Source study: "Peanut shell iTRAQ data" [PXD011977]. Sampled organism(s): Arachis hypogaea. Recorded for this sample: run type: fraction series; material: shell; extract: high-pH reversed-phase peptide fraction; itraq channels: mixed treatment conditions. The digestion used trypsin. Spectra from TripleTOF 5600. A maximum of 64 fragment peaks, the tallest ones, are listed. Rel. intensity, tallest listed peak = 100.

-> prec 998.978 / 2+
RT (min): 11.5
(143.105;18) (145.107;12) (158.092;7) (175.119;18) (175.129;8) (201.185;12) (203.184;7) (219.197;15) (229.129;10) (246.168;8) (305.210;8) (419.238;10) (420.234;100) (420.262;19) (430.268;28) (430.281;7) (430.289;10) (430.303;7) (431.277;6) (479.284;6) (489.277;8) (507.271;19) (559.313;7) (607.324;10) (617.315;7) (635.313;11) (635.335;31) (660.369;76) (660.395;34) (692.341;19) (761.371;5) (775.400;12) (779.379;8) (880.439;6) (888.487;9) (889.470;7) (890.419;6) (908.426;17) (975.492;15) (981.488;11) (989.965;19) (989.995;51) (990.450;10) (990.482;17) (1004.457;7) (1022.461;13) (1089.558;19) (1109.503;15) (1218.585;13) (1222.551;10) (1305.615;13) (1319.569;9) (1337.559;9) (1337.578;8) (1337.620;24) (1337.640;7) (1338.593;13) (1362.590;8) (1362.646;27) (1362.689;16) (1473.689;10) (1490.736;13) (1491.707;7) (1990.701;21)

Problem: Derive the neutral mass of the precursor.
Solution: Neutral mass = 2 × (m/z − 1.00728) = 1995.941 Da.

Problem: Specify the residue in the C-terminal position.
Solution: R, arginine.

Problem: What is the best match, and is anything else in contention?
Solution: (+304.21)-DSQGSENSLDTEALAR (prob. 99%)

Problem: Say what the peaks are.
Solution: 175.12 -> y1 | 430.28 -> y4 | 559.31 -> y5 | 660.37 -> y6 | 775.40 -> y7 | 888.49 -> y8 | 975.49 -> y9 | 1089.56 -> y10 | 1218.59 -> y11 | 1305.62 -> y12 | 1362.65 -> y13 | 1490.74 -> y14 | 420.23 -> b1 | 507.27 -> b2 | 635.34 -> b3 | 692.34 -> b4 | 779.38 -> b5 | 908.43 -> b6 | 1022.46 -> b7 | 1109.50 -> b8 | 1337.62 -> b10 | 158.09 -> y1-NH3 | 229.13 -> y2-NH3 | 1473.69 -> y14-NH3 | 617.32 -> b3-H2O | 761.37 -> b5-H2O | 890.42 -> b6-H2O | 1004.46 -> b7-H2O | 479.28 -> a2 | 607.32 -> a3 | 990.00 -> p-H2O^2+ | 990.48 -> p-NH3^2+ | 305.21 -> tag ion

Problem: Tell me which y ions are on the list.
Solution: y1, y4, y5, y6, y7, y8, y9, y10, y11, y12, y13 and y14.